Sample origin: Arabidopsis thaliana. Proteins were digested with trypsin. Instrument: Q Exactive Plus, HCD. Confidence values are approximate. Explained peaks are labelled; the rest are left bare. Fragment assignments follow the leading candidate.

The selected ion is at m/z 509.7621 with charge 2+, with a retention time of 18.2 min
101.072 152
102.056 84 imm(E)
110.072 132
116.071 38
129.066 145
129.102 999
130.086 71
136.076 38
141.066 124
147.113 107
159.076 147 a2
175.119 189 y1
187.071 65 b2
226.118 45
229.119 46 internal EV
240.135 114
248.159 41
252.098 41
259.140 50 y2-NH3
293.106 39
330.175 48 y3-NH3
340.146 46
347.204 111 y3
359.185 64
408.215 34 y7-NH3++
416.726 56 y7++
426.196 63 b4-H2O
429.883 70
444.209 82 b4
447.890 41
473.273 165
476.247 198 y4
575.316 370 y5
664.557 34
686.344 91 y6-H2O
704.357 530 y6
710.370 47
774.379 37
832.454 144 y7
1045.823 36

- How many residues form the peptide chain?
  Number of residues: 9.

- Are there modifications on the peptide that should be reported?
  No reportable modification.

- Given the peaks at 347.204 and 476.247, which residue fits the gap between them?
  Measured gap 129.043 versus residue mass 129.043: a match to glutamate (E).

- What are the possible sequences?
  GEKEVEATR, probability 99%

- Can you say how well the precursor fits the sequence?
  From the calculated m/z, 509.7618, an error of +0.5 ppm follows.

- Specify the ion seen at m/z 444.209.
  The peak at m/z 444.209 is b4: the first 4 residues (GEKE), charge 1+.

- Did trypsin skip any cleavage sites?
  Yes, 1: after K3.

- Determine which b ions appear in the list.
  b2 and b4.